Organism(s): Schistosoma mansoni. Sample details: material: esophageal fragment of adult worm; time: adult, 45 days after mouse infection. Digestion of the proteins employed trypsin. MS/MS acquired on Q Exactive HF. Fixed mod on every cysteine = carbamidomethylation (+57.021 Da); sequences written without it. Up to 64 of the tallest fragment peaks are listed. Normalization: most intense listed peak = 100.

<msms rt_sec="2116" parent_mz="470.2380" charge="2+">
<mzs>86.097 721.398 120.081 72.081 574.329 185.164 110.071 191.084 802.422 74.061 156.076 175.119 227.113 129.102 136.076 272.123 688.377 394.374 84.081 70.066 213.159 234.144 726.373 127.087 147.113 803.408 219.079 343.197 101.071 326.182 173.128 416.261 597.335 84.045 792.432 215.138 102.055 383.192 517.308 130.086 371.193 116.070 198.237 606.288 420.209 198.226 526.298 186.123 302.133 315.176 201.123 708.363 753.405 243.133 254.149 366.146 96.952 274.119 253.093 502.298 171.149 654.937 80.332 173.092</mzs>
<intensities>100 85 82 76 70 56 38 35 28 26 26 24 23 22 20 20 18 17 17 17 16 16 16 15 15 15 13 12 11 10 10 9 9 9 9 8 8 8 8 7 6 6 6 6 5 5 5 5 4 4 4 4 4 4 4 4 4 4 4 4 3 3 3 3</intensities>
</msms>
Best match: M[+15.9949]AFGTAGLR 0.99
PTMs: oxidation on M1
Molecular formula: C40H66N12O12S
Calculated mass: 938.4644 Da
Matched intensity: 42%
Cleavages seen: 6 of 8
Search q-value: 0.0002
Precursor neutral mass: 938.461 Da
Matched peaks:
- y(1), 175.119
- y(4), 416.261
- y(5), 517.308
- y(6), 574.329
- y(7), 721.398
- y(8), 792.432
- b(2), 219.079
- b(3), 366.146
- a(2), 191.084
- int(TAGL), 343.197
- imm. T, 74.061
- imm. L/I, 86.097
- imm. F, 120.081